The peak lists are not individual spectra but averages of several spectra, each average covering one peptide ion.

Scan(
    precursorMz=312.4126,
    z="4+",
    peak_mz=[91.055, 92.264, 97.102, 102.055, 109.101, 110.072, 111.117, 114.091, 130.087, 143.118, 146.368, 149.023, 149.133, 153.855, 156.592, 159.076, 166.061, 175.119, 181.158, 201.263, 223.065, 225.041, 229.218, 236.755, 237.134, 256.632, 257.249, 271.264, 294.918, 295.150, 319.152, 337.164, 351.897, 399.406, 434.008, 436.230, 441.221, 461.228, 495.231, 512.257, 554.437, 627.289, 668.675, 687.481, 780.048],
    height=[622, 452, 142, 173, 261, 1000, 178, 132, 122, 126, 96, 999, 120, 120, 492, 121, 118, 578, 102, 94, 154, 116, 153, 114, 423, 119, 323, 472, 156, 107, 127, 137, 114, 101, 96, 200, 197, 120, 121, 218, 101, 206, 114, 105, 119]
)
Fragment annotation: 175.119 (y1), 156.592 (y2^2), 441.221 (y3), 512.257 (y4), 256.632 (y4^2), 627.289 (y5), 436.230 (b4), 295.150 (y2-17), 495.231 (y4-17), 461.228 (y8-18^2), 143.118 (a2), 337.164 (int. HQA), 102.055 (imm E), 110.072 (imm H)
Putative peptide: AVHQALDAEHR
Confidence: near certain, 99%
Not ruled out: none in contention
PTMs: none | Molecular formula: C52H83N19O17 | Calculated mass: 1245.6214 Da | Intensity explained: 37% | Backbone bonds with an ion: 6 of 10 | Species: Escherichia coli

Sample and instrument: The sample was sourced from Escherichia coli. The peptide ions were fragmented by HCD.